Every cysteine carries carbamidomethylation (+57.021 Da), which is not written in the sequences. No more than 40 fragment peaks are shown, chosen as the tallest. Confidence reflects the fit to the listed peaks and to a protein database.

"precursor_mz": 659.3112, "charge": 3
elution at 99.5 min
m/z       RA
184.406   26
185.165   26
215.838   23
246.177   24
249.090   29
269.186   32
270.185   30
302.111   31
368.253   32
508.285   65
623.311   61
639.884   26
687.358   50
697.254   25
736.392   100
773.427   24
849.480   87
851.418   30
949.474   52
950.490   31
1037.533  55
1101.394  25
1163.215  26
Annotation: 249.090 (b(2)); 508.285 (y(4)); 623.311 (y(5)); 736.392 (y(6)); 849.480 (y(7)); 1037.533 (y(9))
Call: M[Oxidation]TELETAM[Oxidation]GMIIDVFSR
Est. probability: 90%
Alternative assignments: none found
Modified residues: oxidation on M1 and oxidation on M8
Formula: C83H138N20O29S3
Intensity explained: 44%
Source protein: Protein S100-P (S100P, P25815)
Precursor neutral mass: 1974.912 Da
Stretches of unproven order: M1-T2, E3-M8, G9-M10, V14-R17

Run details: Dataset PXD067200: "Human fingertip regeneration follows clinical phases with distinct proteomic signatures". Sample source (organism): Homo sapiens. Sample details: material: wound fluid; clinical group: fingertip amputation wound; treatment: silicone finger cap. Proteolysis: trypsin. Tandem mass spectra were obtained on Q Exactive HF.